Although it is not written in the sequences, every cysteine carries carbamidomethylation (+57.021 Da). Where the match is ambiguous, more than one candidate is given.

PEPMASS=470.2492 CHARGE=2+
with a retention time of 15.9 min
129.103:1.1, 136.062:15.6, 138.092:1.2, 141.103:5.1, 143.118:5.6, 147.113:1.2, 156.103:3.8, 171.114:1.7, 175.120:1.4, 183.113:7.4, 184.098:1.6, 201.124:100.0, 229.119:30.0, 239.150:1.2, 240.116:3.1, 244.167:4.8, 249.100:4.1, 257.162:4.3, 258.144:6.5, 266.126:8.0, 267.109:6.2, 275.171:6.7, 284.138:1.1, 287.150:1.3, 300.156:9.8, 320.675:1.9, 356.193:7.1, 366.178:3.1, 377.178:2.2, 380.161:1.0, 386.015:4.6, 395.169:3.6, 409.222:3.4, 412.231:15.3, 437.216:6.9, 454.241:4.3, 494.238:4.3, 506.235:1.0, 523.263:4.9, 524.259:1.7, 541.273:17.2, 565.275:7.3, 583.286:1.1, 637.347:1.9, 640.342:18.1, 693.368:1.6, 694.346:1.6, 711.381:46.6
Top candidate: DLAVEHQK
Posterior probability: 0.99
PTMs: none; Elemental formula: C40H66N12O14; Theoretical neutral mass: 938.4821 Da; Mass error: +1.8 ppm; Explained intensity: 81%; Cleavages seen: 6 of 7; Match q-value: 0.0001; Protein match: Na(+)/H(+) antiporter NhaA (nhaA, Q2YMB3); Order not shown by the fragments: D1-L2
Matched peaks: 147.113 is y1; 275.171 is y2; 412.231 is y3; 541.273 is y4; 640.342 is y5; 320.675 is y5(2+); 711.381 is y6; 356.193 is y6(2+); 229.119 is b2; 300.156 is b3; 129.103 is y1-H2O; 257.162 is y2-H2O; 258.144 is y2-NH3; 523.263 is y4-H2O; 693.368 is y6-H2O; 694.346 is y6-NH3; 201.124 is a2; 143.118 is int(AV-CO); 171.114 is int(AV); 249.100 is int(EH-H2O); 266.126 is int(HQ); 267.109 is int(EH); 366.178 is int(VEH); 395.169 is int(EHQ); 437.216 is int(AVEH); 494.238 is int(VEHQ)

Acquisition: The sample under study is from Brucella abortus. Sample details: strain: 104-M; material: cells. Proteolysis: trypsin. Measured on Q Exactive.